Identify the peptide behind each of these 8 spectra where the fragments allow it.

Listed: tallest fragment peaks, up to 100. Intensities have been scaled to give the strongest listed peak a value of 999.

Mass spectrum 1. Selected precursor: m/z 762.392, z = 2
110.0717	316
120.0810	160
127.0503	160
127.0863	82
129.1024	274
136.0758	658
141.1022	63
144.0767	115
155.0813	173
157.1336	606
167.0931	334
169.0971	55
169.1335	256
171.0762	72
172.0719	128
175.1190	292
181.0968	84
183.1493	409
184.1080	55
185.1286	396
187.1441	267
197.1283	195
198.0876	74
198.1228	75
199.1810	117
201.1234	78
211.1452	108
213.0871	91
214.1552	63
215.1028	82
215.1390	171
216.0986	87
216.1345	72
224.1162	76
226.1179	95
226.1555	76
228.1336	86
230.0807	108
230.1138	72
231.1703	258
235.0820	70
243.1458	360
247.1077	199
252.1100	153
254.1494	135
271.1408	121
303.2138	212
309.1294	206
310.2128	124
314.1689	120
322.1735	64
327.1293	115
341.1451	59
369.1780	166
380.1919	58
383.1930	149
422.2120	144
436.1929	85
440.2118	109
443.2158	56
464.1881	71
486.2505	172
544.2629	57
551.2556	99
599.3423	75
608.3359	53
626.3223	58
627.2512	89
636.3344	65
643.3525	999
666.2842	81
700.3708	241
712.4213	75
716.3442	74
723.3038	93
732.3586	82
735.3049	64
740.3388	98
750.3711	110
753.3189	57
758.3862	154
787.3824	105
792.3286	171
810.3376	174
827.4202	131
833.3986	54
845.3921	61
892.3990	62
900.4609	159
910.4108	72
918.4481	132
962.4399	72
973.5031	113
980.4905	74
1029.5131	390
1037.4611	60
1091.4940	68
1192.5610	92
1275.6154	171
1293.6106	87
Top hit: ALEETKDLEYTIV (almost certain)
Modified residues: none
What each peak is: Y immonium = 136.0758 | a2 = 157.1336 | b2 = 185.1286 | y2 = 231.1703 | b3 = 314.1689 | b4 = 443.2158 | b5 = 544.2629 | b7 = 787.3824 | b8 = 900.4609 | b9 = 1029.5131 | b10 = 1192.5610 | b11-H2O = 1275.6154 | b11 = 1293.6106

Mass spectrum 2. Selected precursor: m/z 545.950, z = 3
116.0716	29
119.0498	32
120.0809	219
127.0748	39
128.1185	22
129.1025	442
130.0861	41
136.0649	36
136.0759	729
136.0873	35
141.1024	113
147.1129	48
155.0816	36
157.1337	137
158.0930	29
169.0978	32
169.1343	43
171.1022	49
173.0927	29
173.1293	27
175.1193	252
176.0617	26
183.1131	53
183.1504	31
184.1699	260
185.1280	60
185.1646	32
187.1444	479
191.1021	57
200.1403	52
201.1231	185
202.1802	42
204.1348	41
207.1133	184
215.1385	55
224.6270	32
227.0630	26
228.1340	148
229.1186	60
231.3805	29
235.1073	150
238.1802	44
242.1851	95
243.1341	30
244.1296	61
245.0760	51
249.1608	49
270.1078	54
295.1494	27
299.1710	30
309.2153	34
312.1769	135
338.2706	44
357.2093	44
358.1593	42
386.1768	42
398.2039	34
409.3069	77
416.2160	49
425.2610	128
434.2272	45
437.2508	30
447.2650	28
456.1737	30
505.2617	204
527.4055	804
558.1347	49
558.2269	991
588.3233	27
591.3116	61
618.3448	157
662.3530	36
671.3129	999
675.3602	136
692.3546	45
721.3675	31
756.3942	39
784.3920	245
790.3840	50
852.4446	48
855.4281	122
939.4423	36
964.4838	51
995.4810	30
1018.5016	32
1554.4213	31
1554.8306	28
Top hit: [Carbamidomethyl]-DRNDLIAYLKDATA (about even) or DRND[Carbamidomethyl]LIAYLKDATA (less likely)
The doubt is over which residue is modified.
What each peak is, taking the likeliest candidate: Y immonium = 136.0759 | y2-H2O = 173.0927 | y2 = 191.1021 | y3-H2O = 244.1296 | internal-RND = 386.1768 | internal-KDAT = 416.2160 | y5 = 505.2617 | b4 = 558.2269 | y11-H2O++ = 588.3233 | y6 = 618.3448 | b5 = 671.3129 | a6 = 756.3942 | b6 = 784.3920 | y8 = 852.4446 | b7 = 855.4281 | b8 = 1018.5016

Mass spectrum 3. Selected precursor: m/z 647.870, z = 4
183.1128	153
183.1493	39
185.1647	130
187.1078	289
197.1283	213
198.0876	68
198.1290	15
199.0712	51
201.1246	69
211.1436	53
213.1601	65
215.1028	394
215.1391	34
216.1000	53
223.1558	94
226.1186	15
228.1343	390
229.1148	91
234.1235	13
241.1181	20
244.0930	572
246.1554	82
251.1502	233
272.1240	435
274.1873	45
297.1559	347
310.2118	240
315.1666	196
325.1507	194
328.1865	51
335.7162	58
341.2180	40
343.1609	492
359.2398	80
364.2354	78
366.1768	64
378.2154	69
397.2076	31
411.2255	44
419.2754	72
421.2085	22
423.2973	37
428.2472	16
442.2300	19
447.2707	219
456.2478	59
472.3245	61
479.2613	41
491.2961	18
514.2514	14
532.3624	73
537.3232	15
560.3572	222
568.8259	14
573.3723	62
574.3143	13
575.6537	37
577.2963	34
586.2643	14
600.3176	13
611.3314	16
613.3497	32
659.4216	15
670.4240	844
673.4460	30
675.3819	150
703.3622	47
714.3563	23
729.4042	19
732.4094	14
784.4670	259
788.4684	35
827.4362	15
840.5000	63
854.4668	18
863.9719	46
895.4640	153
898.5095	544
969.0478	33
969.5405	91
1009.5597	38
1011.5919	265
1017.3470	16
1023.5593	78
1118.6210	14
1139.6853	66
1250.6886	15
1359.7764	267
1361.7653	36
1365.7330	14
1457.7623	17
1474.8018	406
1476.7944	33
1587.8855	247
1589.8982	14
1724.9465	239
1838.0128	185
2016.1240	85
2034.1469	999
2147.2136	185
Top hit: VDGAVLPVLHLN[Deamidated]GYKINNPTLLAR (almost certain)
Modified residues: deamidation on N12
What each peak is: internal-LP-CO = 183.1493 | internal-VL-CO = 185.1647 | a2 = 187.1078 | internal-PV = 197.1283 | internal-LP = 211.1436 | internal-VL = 213.1601 | b2 = 215.1028 | internal-TL = 215.1391 | internal-LH-CO = 223.1558 | internal-IN = 228.1343 | internal-DGA = 244.0930 | y2 = 246.1554 | internal-LH = 251.1502 | b3 = 272.1240 | internal-VLP = 310.2118 | a4 = 315.1666 | b4-H2O = 325.1507 | y6++ = 335.7162 | internal-GAVL = 341.2180 | b4 = 343.1609 | y3 = 359.2398 | internal-LHL = 364.2354 | internal-HLN[Deamidated] = 366.1768 | internal-LPVL = 423.2973 | b5 = 442.2300 | internal-PVLH = 447.2707 | y4 = 472.3245 | internal-LHLN[Deamidated] = 479.2613 | internal-PVLHL = 560.3572 | y5 = 573.3723 | y15+++ = 575.6537 | y16+++ = 613.3497 | y6 = 670.4240 | internal-PVLHLN[Deamidated] = 675.3819 | y7 = 784.4670 | y15-NH3++ = 854.4668 | y8 = 898.5095 | y17++ = 969.0478 | y9 = 1011.5919 | y10 = 1139.6853 | y12 = 1359.7764 | y13-NH3 = 1457.7623 | y13 = 1474.8018 | y14 = 1587.8855 | y15 = 1724.9465 | y16 = 1838.0128 | y18 = 2034.1469

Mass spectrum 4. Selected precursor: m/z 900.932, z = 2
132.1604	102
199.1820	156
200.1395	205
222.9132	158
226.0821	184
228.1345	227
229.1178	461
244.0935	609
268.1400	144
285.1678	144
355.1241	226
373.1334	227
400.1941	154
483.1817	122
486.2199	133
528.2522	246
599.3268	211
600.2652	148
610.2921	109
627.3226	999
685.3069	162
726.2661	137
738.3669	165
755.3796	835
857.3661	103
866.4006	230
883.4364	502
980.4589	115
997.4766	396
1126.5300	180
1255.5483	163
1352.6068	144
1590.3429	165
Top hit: QRDQVQQNEENLIDA at M+1 (almost certain)
Modified residues: none
What each peak is: internal-QV-CO = 200.1395 | internal-QV = 228.1345 | internal-ID = 229.1178 | internal-DQ = 244.0935 | b2-NH3 = 268.1400 | b2 = 285.1678 | internal-NEE-H2O = 355.1241 | internal-NEE = 373.1334 | b3 = 400.1941 | internal-EENL = 486.2199 | b4 = 528.2522 | a5 = 599.3268 | b5-NH3 = 610.2921 | b5 = 627.3226 | b11++ = 685.3069 | b6 = 755.3796 | b7-NH3 = 866.4006 | b7 = 883.4364 | b8-NH3 = 980.4589 | b8 = 997.4766 | b9 = 1126.5300 | b10 = 1255.5483

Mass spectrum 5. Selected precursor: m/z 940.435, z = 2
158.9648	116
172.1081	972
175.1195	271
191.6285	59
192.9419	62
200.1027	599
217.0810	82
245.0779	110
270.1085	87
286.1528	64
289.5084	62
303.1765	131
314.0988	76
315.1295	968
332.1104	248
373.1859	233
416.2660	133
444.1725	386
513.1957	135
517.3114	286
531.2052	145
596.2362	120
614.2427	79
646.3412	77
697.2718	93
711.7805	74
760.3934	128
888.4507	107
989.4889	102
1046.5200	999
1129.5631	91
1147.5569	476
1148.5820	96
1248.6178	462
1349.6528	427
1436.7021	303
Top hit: [Carbamidomethyl]-AADESTTTGTQNETLQR (more likely than not)
What each peak is: a2 = 172.1081 | y1 = 175.1195 | b2 = 200.1027 | internal-ES = 217.0810 | internal-DE = 245.0779 | y2-NH3 = 286.1528 | y2 = 303.1765 | internal-DES-H2O = 314.0988 | b3 = 315.1295 | internal-DES = 332.1104 | y3 = 416.2660 | b4 = 444.1725 | b5-H2O = 513.1957 | y4 = 517.3114 | b5 = 531.2052 | b6-H2O = 614.2427 | y5 = 646.3412 | y6 = 760.3934 | y7 = 888.4507 | y8 = 989.4889 | y9 = 1046.5200 | y10-H2O = 1129.5631 | y10 = 1147.5569 | y11 = 1248.6178 | y12 = 1349.6528 | y13 = 1436.7021

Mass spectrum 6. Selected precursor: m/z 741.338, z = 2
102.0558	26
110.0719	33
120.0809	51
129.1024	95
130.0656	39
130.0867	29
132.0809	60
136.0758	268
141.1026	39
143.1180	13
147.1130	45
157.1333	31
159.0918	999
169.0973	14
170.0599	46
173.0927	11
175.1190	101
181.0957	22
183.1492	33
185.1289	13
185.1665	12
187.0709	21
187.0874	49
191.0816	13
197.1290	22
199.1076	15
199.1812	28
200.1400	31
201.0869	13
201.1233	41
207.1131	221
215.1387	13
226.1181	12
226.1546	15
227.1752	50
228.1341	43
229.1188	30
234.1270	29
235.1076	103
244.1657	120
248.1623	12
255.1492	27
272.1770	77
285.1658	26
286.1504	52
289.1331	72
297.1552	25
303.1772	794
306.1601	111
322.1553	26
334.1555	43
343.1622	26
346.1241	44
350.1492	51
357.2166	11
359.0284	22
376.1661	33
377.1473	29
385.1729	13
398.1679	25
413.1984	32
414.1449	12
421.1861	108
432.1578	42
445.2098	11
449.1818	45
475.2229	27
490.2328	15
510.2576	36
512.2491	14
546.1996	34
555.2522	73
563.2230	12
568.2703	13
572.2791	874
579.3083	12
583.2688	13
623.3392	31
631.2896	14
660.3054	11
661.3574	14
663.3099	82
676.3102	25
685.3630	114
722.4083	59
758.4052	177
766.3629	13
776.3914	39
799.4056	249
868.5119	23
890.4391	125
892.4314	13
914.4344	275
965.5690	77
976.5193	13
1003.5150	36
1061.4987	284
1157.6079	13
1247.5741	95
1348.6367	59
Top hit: AYWFDNLPGDQR (highly likely)
Modified residues: none
What each peak is: F immonium = 120.0809 | Y immonium = 136.0758 | W immonium = 159.0918 | y1 = 175.1190 | internal-NL-CO = 200.1400 | a2 = 207.1131 | internal-NL = 228.1341 | b2 = 235.1076 | y2-H2O = 285.1658 | y2-NH3 = 286.1504 | y2 = 303.1772 | internal-WF-CO = 306.1601 | internal-YW-CO = 322.1553 | internal-WF = 334.1555 | internal-DNL = 343.1622 | internal-YW = 350.1492 | internal-FDN = 377.1473 | internal-PGDQ = 398.1679 | b3 = 421.1861 | internal-WFD = 449.1818 | y4 = 475.2229 | internal-FDNL = 490.2328 | y5-NH3 = 555.2522 | internal-WFDN = 563.2230 | y5 = 572.2791 | y6 = 685.3630 | y7 = 799.4056 | y8 = 914.4344 | y9 = 1061.4987 | y10 = 1247.5741

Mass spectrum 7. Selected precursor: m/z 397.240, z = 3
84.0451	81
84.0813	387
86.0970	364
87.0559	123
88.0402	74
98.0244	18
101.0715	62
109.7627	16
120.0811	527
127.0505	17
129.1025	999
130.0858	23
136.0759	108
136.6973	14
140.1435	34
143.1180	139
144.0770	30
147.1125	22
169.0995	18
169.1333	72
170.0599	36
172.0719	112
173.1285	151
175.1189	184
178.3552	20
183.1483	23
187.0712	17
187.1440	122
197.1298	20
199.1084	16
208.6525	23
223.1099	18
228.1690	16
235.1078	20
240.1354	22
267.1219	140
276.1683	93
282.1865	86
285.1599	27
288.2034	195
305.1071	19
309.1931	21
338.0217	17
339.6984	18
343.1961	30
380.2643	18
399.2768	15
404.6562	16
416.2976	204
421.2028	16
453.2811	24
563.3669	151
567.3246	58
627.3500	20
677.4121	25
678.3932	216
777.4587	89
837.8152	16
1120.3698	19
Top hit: NGIKVN[Deamidated]FKIR (almost certain)
Modified residues: deamidation on N6
What each peak is: K-NH3 immonium = 84.0813 | L/I immonium = 86.0970 | a1 = 87.0559 | F immonium = 120.0811 | a2 = 144.0770 | b2 = 172.0719 | y1 = 175.1189 | y3++ = 208.6525 | internal-KV = 228.1690 | internal-FK = 276.1683 | y4++ = 282.1865 | y2 = 288.2034 | y5++ = 339.6984 | internal-KVN[Deamidated] = 343.1961 | y3 = 416.2976 | y7++ = 453.2811 | y4 = 563.3669 | b6 = 627.3500 | y5 = 678.3932 | y6 = 777.4587

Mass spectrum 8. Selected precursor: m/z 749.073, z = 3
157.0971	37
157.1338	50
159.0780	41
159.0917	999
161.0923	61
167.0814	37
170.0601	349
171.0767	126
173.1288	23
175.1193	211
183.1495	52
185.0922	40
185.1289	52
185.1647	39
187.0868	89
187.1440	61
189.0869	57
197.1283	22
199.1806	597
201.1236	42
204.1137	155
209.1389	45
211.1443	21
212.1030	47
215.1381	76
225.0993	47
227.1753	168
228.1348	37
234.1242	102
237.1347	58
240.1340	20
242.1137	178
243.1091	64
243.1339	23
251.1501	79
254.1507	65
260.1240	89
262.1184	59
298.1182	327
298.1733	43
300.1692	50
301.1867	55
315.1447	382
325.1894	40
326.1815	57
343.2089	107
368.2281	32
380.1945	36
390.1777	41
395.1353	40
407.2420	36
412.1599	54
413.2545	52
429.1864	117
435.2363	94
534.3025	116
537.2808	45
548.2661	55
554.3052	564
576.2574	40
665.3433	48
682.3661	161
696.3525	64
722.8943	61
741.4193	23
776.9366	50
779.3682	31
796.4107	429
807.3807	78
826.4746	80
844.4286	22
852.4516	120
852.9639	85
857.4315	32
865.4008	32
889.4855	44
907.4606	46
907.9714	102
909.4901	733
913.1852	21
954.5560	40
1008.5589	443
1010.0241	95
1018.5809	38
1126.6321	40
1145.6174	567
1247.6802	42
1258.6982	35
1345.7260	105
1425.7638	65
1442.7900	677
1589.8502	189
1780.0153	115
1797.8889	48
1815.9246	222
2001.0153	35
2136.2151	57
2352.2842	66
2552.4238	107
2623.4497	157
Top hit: LIWQNFPSLHVLNQPNPAR at M+1 (almost certain)
Modified residues: none
What each peak is: internal-PS-CO = 157.0971 | W immonium = 159.0917 | internal-PS-H2O = 167.0814 | internal-SL-CO = 173.1288 | y1 = 175.1193 | internal-PS = 185.0922 | a2 = 199.1806 | internal-SL = 201.1236 | internal-HV-CO = 209.1389 | internal-PN = 212.1030 | b2 = 227.1753 | internal-LN = 228.1348 | internal-NF-CO = 234.1242 | internal-HV = 237.1347 | internal-QN = 243.1091 | internal-LH = 251.1501 | internal-NF = 262.1184 | internal-IW = 300.1692 | internal-WQ = 315.1447 | y3-NH3 = 326.1815 | y3 = 343.2089 | internal-PNPA = 380.1945 | internal-QNF = 390.1777 | b3 = 413.2545 | internal-WQN = 429.1864 | internal-PSLH = 435.2363 | internal-PSLHV = 534.3025 | y5-NH3 = 537.2808 | y5 = 554.3052 | internal-WQNF = 576.2574 | y6-NH3 = 665.3433 | y6 = 682.3661 | y7 = 796.4107 | y15++ = 852.4516 | y16-NH3++ = 907.9714 | y8 = 909.4901 | y9 = 1008.5589 | y10 = 1145.6174 | y11 = 1258.6982 | y12 = 1345.7260 | y13-NH3 = 1425.7638 | y13 = 1442.7900 | y14 = 1589.8502 | y17-NH3 = 2001.0153

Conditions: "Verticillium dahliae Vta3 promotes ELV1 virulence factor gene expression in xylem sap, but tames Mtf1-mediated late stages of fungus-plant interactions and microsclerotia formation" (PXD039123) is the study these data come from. The sample originates from Verticillium dahliae JR2. The study examines how the transcription factor Vta3 of the tomato wilt fungus Verticillium dahliae controls virulence genes and the regulator Mtf1. For proteomics, GFP-Trap pull-downs from the wild type, a free-GFP strain and a Vta3-GFP strain tested whether Mtf1 co-purifies with Vta3. Cleavage enzyme: trypsin. Instrument: Q Exactive HF. Fragment peaks have been charge-reduced to 1+ wherever their charge could be determined.